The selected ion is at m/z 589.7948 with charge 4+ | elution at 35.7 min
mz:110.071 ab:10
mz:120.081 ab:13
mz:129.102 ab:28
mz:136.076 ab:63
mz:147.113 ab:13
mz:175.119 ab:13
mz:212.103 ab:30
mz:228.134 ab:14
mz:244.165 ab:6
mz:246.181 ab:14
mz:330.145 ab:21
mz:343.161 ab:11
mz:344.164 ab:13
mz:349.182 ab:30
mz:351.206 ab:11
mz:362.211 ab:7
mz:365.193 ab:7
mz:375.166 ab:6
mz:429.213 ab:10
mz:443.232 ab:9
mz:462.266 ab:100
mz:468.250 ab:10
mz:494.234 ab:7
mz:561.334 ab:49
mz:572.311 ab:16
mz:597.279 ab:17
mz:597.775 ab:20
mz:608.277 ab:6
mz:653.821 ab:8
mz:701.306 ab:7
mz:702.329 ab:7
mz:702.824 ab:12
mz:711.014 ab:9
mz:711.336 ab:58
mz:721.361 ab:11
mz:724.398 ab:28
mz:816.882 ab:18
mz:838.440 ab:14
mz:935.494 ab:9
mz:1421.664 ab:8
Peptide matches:
1) LNHENLKGGDDLDPNYVLSSR, 0.99
PTMs: none; Chemical formula: C100H158N30O36; Theoretical neutral mass: 2355.1455 Da; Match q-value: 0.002; Protein match: Creatine kinase M-type (CKM, P06732); Observed mass: 2355.150 Da; Cleavage: one end was not made by the enzyme; Order taken from the database: L1-N2, K7-D11
Explained peaks: immonium H at 110.071, immonium Y at 136.076, y1 at 175.119, PN internal at 212.103, b2 at 228.134, y3 at 349.182, b3 at 365.193, PNY internal at 375.166, y4 at 462.266, y8++ at 468.250, b4 at 494.234, y5 at 561.334, b11++ at 597.279, b11++ iso1 at 597.775, b5 at 608.277, b12++ at 653.821, b13-H2O++ at 702.329, b13-NH3++ at 702.824, b13++ at 711.336, b6 at 721.361, y6 at 724.398, b15++ at 816.882, y7 at 838.440, y8 at 935.494, b13 at 1421.664

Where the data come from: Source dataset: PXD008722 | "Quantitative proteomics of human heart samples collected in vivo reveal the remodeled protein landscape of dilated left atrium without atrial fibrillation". The sample originates from Homo sapiens. Digestion protease: trypsin. Peptides were fragmented with HCD and the spectra were recorded on Q Exactive.